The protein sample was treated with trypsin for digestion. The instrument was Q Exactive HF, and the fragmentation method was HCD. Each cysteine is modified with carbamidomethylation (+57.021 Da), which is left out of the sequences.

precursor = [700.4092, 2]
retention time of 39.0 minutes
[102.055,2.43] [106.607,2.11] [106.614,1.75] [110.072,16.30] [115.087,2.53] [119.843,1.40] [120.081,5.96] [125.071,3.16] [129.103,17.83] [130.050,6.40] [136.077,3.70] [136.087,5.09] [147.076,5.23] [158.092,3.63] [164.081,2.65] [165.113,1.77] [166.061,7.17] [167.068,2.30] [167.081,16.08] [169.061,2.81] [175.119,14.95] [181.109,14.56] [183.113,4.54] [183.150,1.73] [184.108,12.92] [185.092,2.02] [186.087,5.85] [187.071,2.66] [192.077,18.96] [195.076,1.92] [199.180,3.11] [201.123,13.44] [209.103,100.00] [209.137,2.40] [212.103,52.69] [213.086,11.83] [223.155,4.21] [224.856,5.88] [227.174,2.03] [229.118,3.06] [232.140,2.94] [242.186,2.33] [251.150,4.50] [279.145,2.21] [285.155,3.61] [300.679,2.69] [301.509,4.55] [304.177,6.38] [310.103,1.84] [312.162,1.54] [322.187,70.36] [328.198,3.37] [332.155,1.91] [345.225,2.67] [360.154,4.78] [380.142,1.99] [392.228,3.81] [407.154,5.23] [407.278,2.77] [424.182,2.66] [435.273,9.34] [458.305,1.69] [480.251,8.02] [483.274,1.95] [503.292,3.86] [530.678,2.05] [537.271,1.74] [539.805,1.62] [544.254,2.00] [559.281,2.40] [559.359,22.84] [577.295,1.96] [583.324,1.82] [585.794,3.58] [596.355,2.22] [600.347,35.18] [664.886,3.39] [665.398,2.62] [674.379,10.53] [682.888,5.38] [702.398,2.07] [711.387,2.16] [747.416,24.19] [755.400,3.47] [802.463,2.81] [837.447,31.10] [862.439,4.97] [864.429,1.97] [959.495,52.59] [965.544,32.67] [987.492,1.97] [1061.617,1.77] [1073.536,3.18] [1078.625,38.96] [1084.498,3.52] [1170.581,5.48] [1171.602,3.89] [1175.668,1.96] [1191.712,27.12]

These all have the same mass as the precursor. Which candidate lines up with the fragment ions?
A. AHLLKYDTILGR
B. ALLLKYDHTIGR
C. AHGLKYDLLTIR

A, peptide AHLLKYDTILGR.

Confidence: 99%
Peak identities: 110.072 (Imm-H), 136.077 (Imm-Y), 158.092 (y1-NH3+), 175.119 (y1+), 181.109 (a2+), 199.180 (internal LL-CO), 209.103 (b2+), 223.155 (internal HL-CO), 227.174 (internal LL), 232.140 (y2+), 242.186 (internal LK), 251.150 (internal HL), 304.177 (b3-H2O+), 322.187 (b3+), 328.198 (y3-NH3+), 345.225 (y3+), 380.142 (internal YDT), 407.278 (a4+), 435.273 (b4+), 458.305 (y4+), 483.274 (y8++), 559.359 (y5+), 596.355 (y10++), 664.886 (y11++), 674.379 (y6+), 837.447 (y7+), 965.544 (y8+), 1078.625 (y9+), 1191.712 (y10+)